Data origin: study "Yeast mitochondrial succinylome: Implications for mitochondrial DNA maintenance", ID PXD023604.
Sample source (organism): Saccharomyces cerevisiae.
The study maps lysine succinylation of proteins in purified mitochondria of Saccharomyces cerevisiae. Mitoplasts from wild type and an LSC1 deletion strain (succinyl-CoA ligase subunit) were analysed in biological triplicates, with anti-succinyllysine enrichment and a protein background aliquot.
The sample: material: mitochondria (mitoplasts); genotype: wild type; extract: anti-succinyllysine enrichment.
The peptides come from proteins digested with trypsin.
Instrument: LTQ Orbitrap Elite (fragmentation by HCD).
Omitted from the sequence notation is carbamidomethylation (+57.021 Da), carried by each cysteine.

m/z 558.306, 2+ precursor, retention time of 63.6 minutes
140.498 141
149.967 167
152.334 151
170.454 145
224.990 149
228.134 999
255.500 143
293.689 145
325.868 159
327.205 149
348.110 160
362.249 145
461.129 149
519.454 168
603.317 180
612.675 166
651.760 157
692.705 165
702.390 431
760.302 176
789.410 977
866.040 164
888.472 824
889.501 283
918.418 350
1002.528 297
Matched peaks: y4 (603.317), y5 +V (702.390), y6 +S (789.410), y7 +V (888.472), y8 +N (1002.528), b2 +LN (228.134), b3 +V (327.205)
Hits:
- LNVSVNNK(+100.02)K (tentative, 50%)
- LNVSVNNKK(+100.02) (tentative, 40%)
The fragments leave the site open.
Protein: Pyruvate dehydrogenase complex protein X component, mitochondrial (PDX1, P16451)
Protein positions: 381-389
Precursor neutral mass: 1114.597 Da